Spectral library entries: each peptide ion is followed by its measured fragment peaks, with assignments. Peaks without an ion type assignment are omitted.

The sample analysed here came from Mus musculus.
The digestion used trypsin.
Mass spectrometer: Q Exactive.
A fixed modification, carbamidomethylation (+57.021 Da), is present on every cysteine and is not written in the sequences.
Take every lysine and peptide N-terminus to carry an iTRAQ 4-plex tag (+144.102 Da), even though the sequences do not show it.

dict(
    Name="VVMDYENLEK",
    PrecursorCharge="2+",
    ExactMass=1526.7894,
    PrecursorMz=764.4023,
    ms2={136.076: (234, "imm Y"), 145.109: (845, "cleaved tag"), 216.182: (272, "a1"), 244.093: (58, "int EN"), 244.177: (522, "b1"), 291.214: (1000, "y1"), 293.112: (72, "int YE"), 343.246: (378, "b2"), 346.143: (76, "int VMD"), 402.247: (191, "y2-H2O"), 407.156: (53, "int YEN"), 408.138: (57, "int DYE"), 420.258: (292, "y2"), 474.285: (92, "b3"), 533.341: (220, "y3"), 539.181: (59, "int MDYE"), 589.314: (550, "b4"), 630.359: (61, "y4-NH3"), 647.385: (262, "y4"), 752.375: (75, "b5"), 755.885: (82, "precursor-NH3²⁺"), 776.425: (146, "y5"), 881.417: (62, "b6"), 939.492: (279, "y6"), 995.454: (109, "b7"), 1054.509: (140, "y7"), 1185.566: (154, "y8"), 1284.629: (148, "y9")}
)
Confidence: very high, 99%

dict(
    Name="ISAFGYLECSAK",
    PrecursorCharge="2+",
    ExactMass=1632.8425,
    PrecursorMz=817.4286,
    ms2={102.055: (44, "imm E"), 120.081: (493, "imm F"), 133.043: (49, "imm C(cam)"), 136.076: (339, "imm Y"), 145.108: (660, "cleaved tag"), 215.137: (47, "int LE-CO"), 221.092: (48, "int GY"), 230.198: (167, "a1"), 243.133: (90, "int LE"), 258.193: (252, "b1"), 276.134: (55, "int AFG"), 291.214: (1000, "y1"), 327.215: (66, "b2-H2O"), 345.225: (178, "b2"), 362.252: (342, "y2"), 388.268: (202, "a3"), 398.251: (169, "b3-H2O"), 416.262: (472, "b3"), 449.284: (321, "y3"), 535.336: (153, "a4"), 563.333: (99, "b4"), 609.315: (374, "y4"), 620.353: (296, "b5"), 720.345: (77, "y5-H2O"), 738.360: (245, "y5"), 755.421: (93, "a6"), 783.415: (146, "b6"), 851.442: (239, "y6"), 1014.507: (86, "y7"), 1025.539: (58, "b8"), 1071.528: (298, "y8"), 1218.592: (118, "y9"), 1376.665: (107, "y11")}
)
Confidence: very high, 99%

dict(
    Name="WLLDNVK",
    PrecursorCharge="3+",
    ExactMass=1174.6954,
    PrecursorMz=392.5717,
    ms2={145.108: (240, "cleaved tag"), 274.188: (22, "y1-NH3"), 291.215: (1000, "y1"), 303.194: (27, "a1"), 331.188: (235, "b1"), 390.284: (63, "y2"), 416.278: (26, "a2"), 444.273: (167, "b2"), 487.300: (91, "y3-NH3"), 504.324: (27, "y3"), 557.355: (46, "b3"), 602.326: (83, "y4-NH3"), 672.383: (99, "b4"), 786.425: (20, "b5")}
)
Confidence: very high, 99%